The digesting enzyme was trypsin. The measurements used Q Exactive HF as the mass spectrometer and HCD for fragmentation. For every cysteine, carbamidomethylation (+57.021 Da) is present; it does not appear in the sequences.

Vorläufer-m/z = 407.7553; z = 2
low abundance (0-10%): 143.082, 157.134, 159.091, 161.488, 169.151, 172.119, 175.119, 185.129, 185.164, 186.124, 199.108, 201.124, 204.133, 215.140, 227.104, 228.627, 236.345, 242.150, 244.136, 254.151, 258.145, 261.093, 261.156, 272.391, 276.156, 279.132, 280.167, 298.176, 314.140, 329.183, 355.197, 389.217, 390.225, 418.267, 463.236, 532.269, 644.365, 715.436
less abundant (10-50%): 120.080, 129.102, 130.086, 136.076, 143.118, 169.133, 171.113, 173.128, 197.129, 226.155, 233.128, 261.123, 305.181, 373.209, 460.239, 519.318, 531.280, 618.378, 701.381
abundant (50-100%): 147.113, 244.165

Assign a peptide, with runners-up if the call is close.
VPVTITGK (confident, 99%)

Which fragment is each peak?
y1-H2O 129.102
y1-NH3 130.086
y1 147.113
a2 169.133
y2-H2O 186.124
b2 197.129
y4-NH3++ 201.124
y2 204.133
int PVT-H2O 280.167
int PVT 298.176
y3 305.181
int TITG 373.209
y4 418.267
y5 519.318
y6 618.378
y7 715.436

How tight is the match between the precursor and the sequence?
Computed m/z 407.7553, giving +0.1 ppm error.

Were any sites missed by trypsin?
None present.